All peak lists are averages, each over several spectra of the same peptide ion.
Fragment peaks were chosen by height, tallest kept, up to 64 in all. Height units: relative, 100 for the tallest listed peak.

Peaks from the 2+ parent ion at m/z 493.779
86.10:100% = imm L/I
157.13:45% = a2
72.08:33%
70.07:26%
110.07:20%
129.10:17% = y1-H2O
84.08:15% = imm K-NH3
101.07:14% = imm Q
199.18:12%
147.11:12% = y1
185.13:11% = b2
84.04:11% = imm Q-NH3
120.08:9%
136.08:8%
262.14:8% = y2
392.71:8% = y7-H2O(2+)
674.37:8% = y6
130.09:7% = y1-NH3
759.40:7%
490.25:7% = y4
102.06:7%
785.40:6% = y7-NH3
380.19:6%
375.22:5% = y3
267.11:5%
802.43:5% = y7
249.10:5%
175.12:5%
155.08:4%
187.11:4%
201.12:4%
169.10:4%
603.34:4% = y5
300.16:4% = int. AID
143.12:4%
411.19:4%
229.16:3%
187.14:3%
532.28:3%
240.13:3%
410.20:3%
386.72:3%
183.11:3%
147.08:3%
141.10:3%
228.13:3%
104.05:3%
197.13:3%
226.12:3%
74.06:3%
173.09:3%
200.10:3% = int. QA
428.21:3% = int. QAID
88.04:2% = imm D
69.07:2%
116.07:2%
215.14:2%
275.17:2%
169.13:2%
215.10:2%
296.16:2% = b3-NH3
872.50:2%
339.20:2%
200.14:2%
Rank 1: AIQAIDIDK
Confidence in the match: 99%
Lower-ranked matches: -
PTMs: none | Molecular formula: C43H75N11O15 | Order not fixed by the main ion series: A1-I2

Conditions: The sample was obtained from Escherichia coli. Precursor fragmentation: HCD.